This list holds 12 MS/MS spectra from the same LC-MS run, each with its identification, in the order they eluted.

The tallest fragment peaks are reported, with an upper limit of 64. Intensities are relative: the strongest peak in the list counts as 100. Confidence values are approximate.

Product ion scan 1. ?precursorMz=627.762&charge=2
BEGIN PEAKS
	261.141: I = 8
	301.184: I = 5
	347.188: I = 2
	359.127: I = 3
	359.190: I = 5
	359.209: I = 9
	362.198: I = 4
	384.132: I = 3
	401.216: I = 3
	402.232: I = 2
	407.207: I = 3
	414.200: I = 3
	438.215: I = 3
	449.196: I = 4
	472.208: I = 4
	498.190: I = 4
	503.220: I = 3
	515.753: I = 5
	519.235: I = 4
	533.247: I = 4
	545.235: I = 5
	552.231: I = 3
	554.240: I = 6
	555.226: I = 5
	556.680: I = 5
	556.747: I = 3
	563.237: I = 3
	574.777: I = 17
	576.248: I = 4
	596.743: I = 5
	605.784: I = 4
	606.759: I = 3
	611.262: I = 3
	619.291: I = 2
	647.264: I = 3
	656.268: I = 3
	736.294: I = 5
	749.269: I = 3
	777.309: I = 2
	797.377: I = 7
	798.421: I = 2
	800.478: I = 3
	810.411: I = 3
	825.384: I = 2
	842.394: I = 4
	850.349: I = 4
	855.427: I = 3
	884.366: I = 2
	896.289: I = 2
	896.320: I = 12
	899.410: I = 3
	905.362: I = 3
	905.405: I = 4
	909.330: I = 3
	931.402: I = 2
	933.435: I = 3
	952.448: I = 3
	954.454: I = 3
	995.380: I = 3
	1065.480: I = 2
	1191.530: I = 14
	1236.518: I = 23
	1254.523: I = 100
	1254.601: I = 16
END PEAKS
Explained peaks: prec (1254.523), y8 (896.320), b3 (359.209), b10++ (554.240), b6 (736.294), b10-H2O++ (545.235), b4 (519.235), b5 (576.248), y9++ (498.190), y9 (995.380), y3 (347.188)
Rank 1: MKVC(cam)GC(cam)DGKAE [fairly confident]
Modified residues: carbamidomethylation on C4 and carbamidomethylation on C6
Chemical formula: C48H83N15O18S3
Share of listed intensity explained: 40%

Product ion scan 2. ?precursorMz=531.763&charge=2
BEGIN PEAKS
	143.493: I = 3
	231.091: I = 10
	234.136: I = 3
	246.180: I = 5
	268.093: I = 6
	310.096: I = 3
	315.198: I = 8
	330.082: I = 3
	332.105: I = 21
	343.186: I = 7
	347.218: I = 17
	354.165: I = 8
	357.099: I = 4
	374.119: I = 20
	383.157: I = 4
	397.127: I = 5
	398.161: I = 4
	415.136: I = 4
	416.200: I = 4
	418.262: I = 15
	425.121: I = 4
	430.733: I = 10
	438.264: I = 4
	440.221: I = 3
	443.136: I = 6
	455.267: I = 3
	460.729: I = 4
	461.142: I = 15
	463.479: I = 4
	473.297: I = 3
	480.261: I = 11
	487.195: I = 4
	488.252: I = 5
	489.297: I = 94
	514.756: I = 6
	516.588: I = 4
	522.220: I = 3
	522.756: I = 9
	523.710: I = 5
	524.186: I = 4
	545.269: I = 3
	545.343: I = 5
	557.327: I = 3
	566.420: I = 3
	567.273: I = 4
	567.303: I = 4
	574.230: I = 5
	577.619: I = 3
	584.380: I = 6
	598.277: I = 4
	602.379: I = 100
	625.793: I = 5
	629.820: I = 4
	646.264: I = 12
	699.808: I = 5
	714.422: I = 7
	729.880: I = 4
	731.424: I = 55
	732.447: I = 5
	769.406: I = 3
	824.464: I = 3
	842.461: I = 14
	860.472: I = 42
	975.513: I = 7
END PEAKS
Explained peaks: y6 (602.379), y5 (489.297), y7 (731.424), y8 (860.472), b3 (332.105), internal DEE (374.119), y4 (418.262), b4 (461.142), y8-H2O (842.461), y8++ (430.733), prec-H2O++ (522.756), y9 (975.513), b4-H2O (443.136), y6-H2O (584.380), y9++ (488.252), b5 (574.230), y2 (246.180)
Rank 1: SDEEIAATVK [confident]
Modified residues: none
Chemical formula: C44H75N11O19
Share of listed intensity explained: 65%

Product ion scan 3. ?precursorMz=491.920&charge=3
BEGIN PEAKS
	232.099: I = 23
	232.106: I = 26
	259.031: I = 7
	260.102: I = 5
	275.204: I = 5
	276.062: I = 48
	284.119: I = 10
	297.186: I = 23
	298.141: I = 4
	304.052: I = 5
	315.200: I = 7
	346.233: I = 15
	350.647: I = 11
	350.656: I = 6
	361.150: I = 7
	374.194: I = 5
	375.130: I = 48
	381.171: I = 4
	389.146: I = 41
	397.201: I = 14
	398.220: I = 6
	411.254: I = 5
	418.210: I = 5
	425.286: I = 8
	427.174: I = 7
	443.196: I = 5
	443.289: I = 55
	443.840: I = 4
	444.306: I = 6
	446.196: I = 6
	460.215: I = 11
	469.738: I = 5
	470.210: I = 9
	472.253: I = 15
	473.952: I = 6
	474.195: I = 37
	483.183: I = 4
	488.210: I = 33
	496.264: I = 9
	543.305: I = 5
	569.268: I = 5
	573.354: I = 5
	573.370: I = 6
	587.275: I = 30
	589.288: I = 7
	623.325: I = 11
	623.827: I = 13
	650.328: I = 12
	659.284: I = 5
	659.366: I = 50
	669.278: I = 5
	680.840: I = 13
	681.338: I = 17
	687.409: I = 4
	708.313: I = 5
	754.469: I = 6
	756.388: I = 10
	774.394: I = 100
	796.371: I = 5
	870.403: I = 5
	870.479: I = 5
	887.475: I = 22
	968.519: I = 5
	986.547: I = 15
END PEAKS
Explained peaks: y7 (774.394), y4 (443.289), y6 (659.366), internal DC(cam) (276.062), internal DC(cam)V (375.130), b3 (389.146), internal DC(cam)VV (474.195), b4 (488.210), b5 (587.275), y8 (887.475), y12++ M+1 (681.338), internal C(cam)VVI (472.253), y9 (986.547), y12++ (680.840), y11++ M+1 (623.827), a4 (460.215), y11++ (623.325), y7-H2O (756.388), b4-H2O (470.210), y4-H2O (425.286), a3 (361.150), b5-H2O (569.268), y9-H2O (968.519), y2 (275.204), internal C(cam)V (260.102), y10++ (543.305)
Rank 1: IDC(cam)VVIDSEPAKK [confident]
Modified residues: carbamidomethylation on C3
Chemical formula: C63H108N16O22S
Share of listed intensity explained: 67%

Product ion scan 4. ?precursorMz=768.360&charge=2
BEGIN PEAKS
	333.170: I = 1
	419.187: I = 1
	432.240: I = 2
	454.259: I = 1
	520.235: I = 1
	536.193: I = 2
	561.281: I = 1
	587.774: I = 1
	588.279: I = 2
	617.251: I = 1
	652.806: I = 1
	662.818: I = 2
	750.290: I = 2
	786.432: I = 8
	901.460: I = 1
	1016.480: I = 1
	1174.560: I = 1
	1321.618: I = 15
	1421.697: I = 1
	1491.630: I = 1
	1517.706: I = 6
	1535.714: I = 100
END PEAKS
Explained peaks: prec (1535.714), y12 (1321.618), y7 (786.432), b7 (750.290), y11++ M+1 (588.279), y11++ (587.774), y11 (1174.560), b4 (419.187), y9 (1016.480), y8 (901.460), b6-H2O (617.251), y12-NH3++ (652.806), b5 (520.235)
Rank 1: DVFGTDDPEEVGKK [fairly confident]
Modified residues: none
Chemical formula: C66H102N16O26
Share of listed intensity explained: 88%

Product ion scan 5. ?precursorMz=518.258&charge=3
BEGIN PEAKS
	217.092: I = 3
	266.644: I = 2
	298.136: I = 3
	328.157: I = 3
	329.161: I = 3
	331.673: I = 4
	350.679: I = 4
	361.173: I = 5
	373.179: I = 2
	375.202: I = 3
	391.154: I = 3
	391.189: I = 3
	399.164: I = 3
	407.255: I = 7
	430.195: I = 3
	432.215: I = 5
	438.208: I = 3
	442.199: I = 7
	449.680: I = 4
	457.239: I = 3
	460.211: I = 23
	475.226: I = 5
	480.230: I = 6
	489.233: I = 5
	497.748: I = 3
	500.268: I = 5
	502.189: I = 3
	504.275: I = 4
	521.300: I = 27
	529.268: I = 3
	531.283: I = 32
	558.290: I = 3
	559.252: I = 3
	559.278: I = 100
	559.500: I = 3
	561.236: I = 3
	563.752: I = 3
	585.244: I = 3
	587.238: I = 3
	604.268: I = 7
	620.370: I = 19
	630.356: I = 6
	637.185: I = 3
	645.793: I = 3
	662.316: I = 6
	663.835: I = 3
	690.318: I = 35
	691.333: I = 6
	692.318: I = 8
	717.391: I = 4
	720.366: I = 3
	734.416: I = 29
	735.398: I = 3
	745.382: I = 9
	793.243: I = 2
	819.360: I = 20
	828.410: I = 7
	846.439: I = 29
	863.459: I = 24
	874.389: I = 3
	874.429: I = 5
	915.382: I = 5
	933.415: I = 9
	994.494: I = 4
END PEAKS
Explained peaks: b5 (559.278), b6 (690.318), a5 (531.283), y6 (734.416), y4 (521.300), y7 (863.459), b4 (460.211), b7 (819.360), y5 (620.370), b4-H2O (442.199), a4 (432.215), y8-NH3++ (489.233), internal NVNF (475.226), y4-NH3 (504.275), y8 (994.494), y6-NH3 (717.391), internal NFI (375.202), internal NVN (328.157), y8++ (497.748), b3 (373.179)
Rank 1: SRESVMENVNFIK [confident]
Modified residues: none
Chemical formula: C66H109N19O22S
Share of listed intensity explained: 64%

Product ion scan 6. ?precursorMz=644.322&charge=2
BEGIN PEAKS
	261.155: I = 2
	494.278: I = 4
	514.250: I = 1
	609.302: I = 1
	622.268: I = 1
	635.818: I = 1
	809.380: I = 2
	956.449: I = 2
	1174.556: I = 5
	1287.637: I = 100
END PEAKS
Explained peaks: prec (1287.637), y9 (1174.556), y3 (494.278), y6 (809.380), b2 (261.155), y7 (956.449), prec-NH3++ (635.818), y8++ (514.250), y4 (609.302)
Rank 1: LFAFAEDYRR [confident]
Modified residues: none
Chemical formula: C60H86N16O16
Share of listed intensity explained: 99%

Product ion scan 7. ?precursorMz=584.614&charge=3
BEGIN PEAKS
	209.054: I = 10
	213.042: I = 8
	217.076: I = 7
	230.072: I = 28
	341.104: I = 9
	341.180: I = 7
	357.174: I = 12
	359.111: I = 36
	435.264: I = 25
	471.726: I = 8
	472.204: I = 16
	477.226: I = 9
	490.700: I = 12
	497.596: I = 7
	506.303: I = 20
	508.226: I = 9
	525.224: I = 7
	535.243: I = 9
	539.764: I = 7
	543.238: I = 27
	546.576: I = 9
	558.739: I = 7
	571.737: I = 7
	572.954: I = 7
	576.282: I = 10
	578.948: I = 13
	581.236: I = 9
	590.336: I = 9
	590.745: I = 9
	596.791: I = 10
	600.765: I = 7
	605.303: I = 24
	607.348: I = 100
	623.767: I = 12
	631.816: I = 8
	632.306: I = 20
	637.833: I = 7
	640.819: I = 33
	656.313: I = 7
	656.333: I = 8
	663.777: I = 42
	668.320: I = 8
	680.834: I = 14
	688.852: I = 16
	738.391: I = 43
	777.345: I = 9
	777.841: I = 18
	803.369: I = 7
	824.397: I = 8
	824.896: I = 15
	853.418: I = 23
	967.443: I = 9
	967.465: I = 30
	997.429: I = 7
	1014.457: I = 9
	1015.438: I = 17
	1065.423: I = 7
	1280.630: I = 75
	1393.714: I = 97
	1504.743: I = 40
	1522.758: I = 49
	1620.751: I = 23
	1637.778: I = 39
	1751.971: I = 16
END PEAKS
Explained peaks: y5 (607.348), y12 (1393.714), y11 (1280.630), y13 (1522.758), y6 (738.391), y13-H2O (1504.743), y14 (1637.778), b3 (359.111), y11++ (640.819), y8 (967.465), b2 (230.072), b5 (543.238), y3 (435.264), y10++ (605.303), y7 (853.418), y14-NH3 (1620.751), y4 (506.303), y11-NH3++ (632.306), b4 (472.204), y12-NH3++ (688.852), b11++ (623.767), y10-NH3++ (596.791), b9 (1014.457), b3-H2O (341.104), y11-H2O++ (631.816), y9-NH3++ (539.764), b5-H2O (525.224), b9-NH3 (997.429)
Rank 1: NDELANKNDMTALFR [confident]
Modified residues: none
Chemical formula: C73H118N22O26S
Share of listed intensity explained: 69%

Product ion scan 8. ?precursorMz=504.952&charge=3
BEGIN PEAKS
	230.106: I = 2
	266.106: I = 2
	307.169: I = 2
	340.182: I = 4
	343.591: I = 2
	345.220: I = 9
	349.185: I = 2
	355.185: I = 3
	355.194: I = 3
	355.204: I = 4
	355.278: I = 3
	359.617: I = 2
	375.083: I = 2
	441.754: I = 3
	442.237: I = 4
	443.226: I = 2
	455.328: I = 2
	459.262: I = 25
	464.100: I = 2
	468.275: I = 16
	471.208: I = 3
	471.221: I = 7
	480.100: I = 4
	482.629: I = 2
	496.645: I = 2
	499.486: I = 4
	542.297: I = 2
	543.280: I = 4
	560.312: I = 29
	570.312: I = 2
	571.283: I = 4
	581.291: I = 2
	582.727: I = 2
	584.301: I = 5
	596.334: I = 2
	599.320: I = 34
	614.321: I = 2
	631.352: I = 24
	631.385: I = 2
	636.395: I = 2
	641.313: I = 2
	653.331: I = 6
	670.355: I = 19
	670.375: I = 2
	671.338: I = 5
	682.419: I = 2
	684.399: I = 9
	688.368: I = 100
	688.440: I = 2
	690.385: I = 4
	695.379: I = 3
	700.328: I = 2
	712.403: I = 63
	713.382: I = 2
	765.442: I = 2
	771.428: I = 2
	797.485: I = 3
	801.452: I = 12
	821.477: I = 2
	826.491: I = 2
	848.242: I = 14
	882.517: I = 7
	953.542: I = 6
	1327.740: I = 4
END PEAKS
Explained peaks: b9 (712.403), y6 (560.312), y7 (631.352), y9 (801.452), y3 (345.220), a9 (684.399), b11 (882.517), b12 (953.542), y6-NH3 (543.280), y7-NH3 (614.321), y8-NH3 (713.382), y6-H2O (542.297), y7-H2O++ (307.169), b6 (443.226)
Rank 1: AVGAGSIVGAVAGASVAR [fairly confident]
Modified residues: none
Chemical formula: C64H113N21O21
Share of listed intensity explained: 34%

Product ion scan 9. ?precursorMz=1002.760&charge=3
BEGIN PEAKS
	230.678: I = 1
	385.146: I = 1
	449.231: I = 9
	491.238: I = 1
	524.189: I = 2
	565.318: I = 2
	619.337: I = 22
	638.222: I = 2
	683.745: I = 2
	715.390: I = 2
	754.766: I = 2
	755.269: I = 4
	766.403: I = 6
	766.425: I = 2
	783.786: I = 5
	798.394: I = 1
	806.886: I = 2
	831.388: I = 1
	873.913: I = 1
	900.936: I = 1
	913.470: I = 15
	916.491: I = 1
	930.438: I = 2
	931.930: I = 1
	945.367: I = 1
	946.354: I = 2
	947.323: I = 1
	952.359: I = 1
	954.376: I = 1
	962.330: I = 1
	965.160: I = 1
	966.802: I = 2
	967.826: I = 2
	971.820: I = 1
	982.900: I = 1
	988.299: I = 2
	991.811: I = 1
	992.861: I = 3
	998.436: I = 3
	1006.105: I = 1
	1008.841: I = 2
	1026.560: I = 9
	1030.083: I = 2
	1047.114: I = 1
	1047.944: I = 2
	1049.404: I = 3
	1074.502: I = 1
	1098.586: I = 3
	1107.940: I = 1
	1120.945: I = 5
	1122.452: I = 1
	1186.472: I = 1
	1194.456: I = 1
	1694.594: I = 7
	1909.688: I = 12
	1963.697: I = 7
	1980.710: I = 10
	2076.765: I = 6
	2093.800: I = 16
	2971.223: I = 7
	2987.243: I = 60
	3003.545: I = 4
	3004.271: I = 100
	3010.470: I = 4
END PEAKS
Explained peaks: y7 (619.337), b20 (2093.800), y9 (913.470), b18 (1909.688), b19 (1980.710), y5 (449.231), y10 (1026.560), b16 (1694.594), b19-NH3 (1963.697), b20-NH3 (2076.765), y8 (766.403), b21++ (1120.945), b14++ M+1 (755.269), b14++ (754.766), y16++ (806.886), b10++ (524.189)
Rank 1: GMASMHC(cam)SANTDMNGENTAIFFGLSGTGK [fairly confident]
Modified residues: carbamidomethylation on C7
Chemical formula: C123H192N36O44S4
Share of listed intensity explained: 35%

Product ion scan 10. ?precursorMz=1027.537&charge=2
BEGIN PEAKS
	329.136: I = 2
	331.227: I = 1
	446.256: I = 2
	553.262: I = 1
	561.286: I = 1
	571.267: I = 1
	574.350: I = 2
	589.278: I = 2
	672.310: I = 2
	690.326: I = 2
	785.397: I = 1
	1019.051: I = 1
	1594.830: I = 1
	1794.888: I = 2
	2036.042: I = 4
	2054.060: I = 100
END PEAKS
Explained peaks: prec (2054.060), b7 (690.326), b6 (589.278), b7-H2O (672.310), y5 (574.350), b17 (1794.888), y4 (446.256), b6-H2O (571.267), a6 (561.286), y14 (1594.830), y3 (331.227), b8-H2O (785.397)
Rank 1: SGTTLETLTNESFVKDALK [fairly confident]
Modified residues: none
Chemical formula: C89H148N22O33
Share of listed intensity explained: 93%

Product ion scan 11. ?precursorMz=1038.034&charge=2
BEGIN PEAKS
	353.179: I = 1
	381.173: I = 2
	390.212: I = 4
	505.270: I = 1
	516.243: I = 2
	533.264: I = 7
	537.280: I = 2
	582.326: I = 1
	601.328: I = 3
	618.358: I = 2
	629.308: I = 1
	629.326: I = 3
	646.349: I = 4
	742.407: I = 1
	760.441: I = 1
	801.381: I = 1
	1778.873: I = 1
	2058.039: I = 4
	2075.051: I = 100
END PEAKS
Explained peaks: b5 (533.264), b6 (646.349), y3 (390.212), b6-NH3 (629.326), y4 (537.280), a6 (618.358), b5-NH3 (516.243), a5 (505.270), b7-NH3 (742.407), y6 (801.381)
Rank 1: LYANAILTNGKDYTFWGK [fairly confident]
Modified residues: none
Chemical formula: C98H143N23O27
Share of listed intensity explained: 18%

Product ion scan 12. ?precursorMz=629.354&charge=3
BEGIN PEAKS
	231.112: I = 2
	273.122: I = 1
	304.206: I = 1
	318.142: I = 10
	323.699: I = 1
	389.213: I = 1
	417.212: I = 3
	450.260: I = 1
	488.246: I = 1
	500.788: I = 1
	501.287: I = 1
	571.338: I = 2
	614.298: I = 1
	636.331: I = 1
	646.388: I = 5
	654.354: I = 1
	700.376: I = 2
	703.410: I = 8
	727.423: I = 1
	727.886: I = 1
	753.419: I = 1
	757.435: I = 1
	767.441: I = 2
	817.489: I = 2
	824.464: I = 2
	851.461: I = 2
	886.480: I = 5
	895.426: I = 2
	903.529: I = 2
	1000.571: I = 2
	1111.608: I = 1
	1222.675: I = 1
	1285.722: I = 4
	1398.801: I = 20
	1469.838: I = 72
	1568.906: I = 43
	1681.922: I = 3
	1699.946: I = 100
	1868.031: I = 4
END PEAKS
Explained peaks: y16 (1699.946), y14 (1469.838), y15 (1568.906), y13 (1398.801), b3 (318.142), y7 (703.410), b8 (886.480), y6 (646.388), y12 (1285.722), y16-H2O (1681.922), b4 (417.212), y9 (903.529), y10 (1000.571), b5 (488.246), y10++ M+1 (501.287), y11-H2O (1111.608), b7 (757.435), y10++ (500.788), b12-H2O (1222.675), y4 (450.260), y6++ (323.699)
Rank 1: SVMVALREPSLGPVFGVK [confident]
Modified residues: none
Chemical formula: C86H144N22O23S
Share of listed intensity explained: 91%

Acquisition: enzyme=trypsin.